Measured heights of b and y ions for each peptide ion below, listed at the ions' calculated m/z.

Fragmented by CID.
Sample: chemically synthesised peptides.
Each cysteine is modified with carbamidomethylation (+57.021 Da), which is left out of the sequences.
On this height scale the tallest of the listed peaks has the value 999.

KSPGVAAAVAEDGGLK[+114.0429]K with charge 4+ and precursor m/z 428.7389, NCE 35
147.113 / 10 [y1]
235.142 / 10 [b5²⁺]
270.661 / 90 [b6²⁺]
306.179 / 210 [b7²⁺]
308.692 / 30 [y5²⁺]
311.166 / 40 [y8³⁺]
313.187 / 20 [b3]
341.698 / 519 [b8²⁺]
344.189 / 220 [y9³⁺]
366.206 / 40 [y6²⁺]
367.868 / 180 [y10³⁺]
370.208 / 40 [b4]
389.251 / 30 [y2]
391.232 / 280 [b9²⁺]
391.547 / 350 [y11³⁺]
415.226 / 280 [y12³⁺]
448.249 / 20 [y13³⁺]
466.246 / 999 [y8²⁺]
467.256 / 110 [y14³⁺]
469.277 / 150 [b5]
491.272 / 20 [b11²⁺]
499.607 / 60 [y15³⁺]
502.335 / 20 [y3]
515.780 / 869 [y9²⁺]
522.614 / 40 [b16³⁺]
528.618 / 30 [y16³⁺]
540.314 / 150 [b6]
548.785 / 20 [b12²⁺]
551.299 / 549 [y10²⁺]
559.356 / 20 [y4]
586.817 / 200 [y11²⁺]
611.351 / 120 [b7]
616.378 / 20 [y5]
622.336 / 70 [y12²⁺]
682.388 / 140 [b8]
700.381 / 10 [y14²⁺]
731.405 / 30 [y6]
781.457 / 20 [b9]

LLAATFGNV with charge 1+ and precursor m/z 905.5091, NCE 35
436.219 / 50 [y4]
470.297 / 60 [b5]
537.267 / 100 [y5]
608.304 / 160 [y6]
617.366 / 190 [b6]
674.387 / 80 [b7]
679.341 / 150 [y7]
788.430 / 999 [b8]
792.425 / 130 [y8]

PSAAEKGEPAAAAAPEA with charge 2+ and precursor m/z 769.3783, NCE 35
256.129 / 10 [b3]
316.150 / 410 [y3]
327.166 / 20 [b4]
387.187 / 90 [y4]
456.209 / 60 [b5]
458.225 / 20 [y5]
469.733 / 10 [b10²⁺]
529.262 / 50 [y6]
576.288 / 100 [b13²⁺]
584.304 / 60 [b6]
600.299 / 40 [y7]
611.807 / 170 [b14²⁺]
641.325 / 60 [b7]
641.817 / 10 [y14²⁺]
660.333 / 80 [b15²⁺]
671.336 / 20 [y8]
720.852 / 90 [y16²⁺]
724.854 / 130 [b16²⁺]
897.431 / 20 [y10]
938.458 / 60 [b10]
954.453 / 20 [y11]
1009.495 / 110 [b11]
1080.532 / 130 [b12]
1082.548 / 30 [y12]
1151.569 / 260 [b13]
1211.590 / 10 [y13]
1222.606 / 999 [b14]
1282.627 / 10 [y14]